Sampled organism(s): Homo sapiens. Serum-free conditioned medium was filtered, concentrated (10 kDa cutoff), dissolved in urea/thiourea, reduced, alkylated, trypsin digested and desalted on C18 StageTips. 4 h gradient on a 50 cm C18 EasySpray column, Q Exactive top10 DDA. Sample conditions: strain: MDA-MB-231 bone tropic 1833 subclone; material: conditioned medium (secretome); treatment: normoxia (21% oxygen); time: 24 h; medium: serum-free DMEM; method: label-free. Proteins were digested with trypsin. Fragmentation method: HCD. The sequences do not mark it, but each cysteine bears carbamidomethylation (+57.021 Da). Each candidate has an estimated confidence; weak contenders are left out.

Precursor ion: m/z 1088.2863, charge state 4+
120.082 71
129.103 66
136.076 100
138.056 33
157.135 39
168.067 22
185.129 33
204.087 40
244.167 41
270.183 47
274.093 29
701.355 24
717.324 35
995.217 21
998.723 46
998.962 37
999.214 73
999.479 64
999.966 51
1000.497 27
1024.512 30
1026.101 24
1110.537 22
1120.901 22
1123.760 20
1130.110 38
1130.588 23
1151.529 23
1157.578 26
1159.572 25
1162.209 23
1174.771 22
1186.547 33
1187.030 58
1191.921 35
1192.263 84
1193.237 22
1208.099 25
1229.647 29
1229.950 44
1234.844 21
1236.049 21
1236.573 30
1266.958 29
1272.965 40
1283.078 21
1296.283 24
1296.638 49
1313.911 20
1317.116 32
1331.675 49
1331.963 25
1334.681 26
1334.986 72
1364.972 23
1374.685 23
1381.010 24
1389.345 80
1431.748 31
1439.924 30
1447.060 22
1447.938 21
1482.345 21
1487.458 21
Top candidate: ALYDAELSQMQTHISDTSVVLSMDNNRN(deam)LDLDSIIAEVK
Match probability: 0.35
Close rivals: ALYDAELSQMQTHISDTSVVLSMDNN(deam)RNLDLDSIIAEVK (confidence 0.30); ALYDAELSQMQTHISDTSVVLSMDN(deam)NRNLDLDSIIAEVK (confidence 0.25)
Explained peaks, assuming the first: 136.076 -> imm(Y), 1192.263 -> y32+++, 1389.345 -> y37+++, 1334.986 -> y36+++, 129.103 -> y1-H2O, 1296.638 -> y35+++, 1331.675 -> y24++, 1229.950 -> y33+++, 1272.965 -> y34+++, 157.135 -> a2, 185.129 -> b2, 1431.748 -> y26++, 1024.512 -> y18++, 1000.497 -> y27+++, 1159.572 -> b31+++, 1130.588 -> y20++